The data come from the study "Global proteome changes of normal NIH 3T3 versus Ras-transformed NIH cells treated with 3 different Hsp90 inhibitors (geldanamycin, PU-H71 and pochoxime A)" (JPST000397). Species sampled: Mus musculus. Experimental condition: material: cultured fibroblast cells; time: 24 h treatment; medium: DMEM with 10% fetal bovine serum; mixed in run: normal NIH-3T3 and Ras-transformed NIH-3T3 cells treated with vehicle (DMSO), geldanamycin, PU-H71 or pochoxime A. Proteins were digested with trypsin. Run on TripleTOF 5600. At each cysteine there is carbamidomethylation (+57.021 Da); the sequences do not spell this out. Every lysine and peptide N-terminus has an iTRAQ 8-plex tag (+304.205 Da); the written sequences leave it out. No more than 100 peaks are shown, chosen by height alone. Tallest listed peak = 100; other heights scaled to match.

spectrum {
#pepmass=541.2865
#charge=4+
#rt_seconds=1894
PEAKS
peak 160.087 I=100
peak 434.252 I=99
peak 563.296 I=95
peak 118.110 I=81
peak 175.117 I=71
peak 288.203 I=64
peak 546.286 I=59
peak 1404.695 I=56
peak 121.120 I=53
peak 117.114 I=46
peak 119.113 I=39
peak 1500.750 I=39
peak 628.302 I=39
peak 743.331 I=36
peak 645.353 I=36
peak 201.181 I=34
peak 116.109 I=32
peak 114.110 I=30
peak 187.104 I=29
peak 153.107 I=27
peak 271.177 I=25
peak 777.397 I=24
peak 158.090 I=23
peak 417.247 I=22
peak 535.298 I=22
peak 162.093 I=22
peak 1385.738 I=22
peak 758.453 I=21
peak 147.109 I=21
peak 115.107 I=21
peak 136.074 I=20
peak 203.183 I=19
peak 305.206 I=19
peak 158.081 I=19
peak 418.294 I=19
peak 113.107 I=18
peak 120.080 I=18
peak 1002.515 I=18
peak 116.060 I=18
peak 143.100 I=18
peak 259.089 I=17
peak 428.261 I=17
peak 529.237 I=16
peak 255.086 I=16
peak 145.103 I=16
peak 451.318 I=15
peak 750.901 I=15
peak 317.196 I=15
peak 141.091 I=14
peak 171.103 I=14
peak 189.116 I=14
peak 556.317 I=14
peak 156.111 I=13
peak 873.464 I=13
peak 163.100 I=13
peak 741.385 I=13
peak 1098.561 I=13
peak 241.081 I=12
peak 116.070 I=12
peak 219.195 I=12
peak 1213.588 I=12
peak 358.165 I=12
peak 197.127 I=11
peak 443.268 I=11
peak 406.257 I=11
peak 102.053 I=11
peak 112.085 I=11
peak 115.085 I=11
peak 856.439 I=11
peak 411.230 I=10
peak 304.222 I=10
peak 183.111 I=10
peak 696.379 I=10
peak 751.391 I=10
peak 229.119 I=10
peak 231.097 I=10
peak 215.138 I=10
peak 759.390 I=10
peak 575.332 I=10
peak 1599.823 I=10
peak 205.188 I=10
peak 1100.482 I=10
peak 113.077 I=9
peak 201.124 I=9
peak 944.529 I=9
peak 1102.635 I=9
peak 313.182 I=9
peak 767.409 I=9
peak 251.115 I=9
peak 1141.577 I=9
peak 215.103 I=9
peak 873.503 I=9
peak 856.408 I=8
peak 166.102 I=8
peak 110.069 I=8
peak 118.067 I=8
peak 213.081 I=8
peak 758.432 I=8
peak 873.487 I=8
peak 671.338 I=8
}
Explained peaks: y1 +R = 175.117 | y2 +I = 288.203 | y3 +E = 417.247 | y4 +E = 546.286 | y5 +V = 645.353 | y6 +L = 758.432 | y7 +D = 873.464 | y8 +E = 1002.515 | y11 +VQR = 1385.738 | y12 +D = 1500.750 | y12^2+ = 750.901 | y13 +V = 1599.823 | b1 +E = 434.252 | b2 +E = 563.296 | b4 +VD = 777.397 | b9 = 1404.695 | b10^2+ +L = 759.390 | y1-NH3 = 158.090 | y2-NH3 = 271.177 | y7-NH3 = 856.439 | y9-NH3 = 1141.577 | a1 = 406.257 | a2 = 535.298 | internal-EV-CO = 201.124 | internal-VD = 215.103 | internal-EV = 229.119 | internal-QRED = 529.237 | R-NH3 immonium = 112.085 | reporter = 113.107 | reporter = 114.110 | reporter = 115.107 | reporter = 116.109 | reporter = 117.114 | reporter = 118.110 | reporter = 119.113 | reporter = 121.120
Best candidate: EEVDVQREDLVEEIR - very high, 99%
Formula: C84[13C]7H152N25[15N]O34 | Monoisotopic mass: 2161.1169 Da | Mass error: -0.0 ppm | Intensity explained: 53% | Backbone bonds with an ion: 12 of 14 | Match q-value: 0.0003 | Observed mass: 2161.117 Da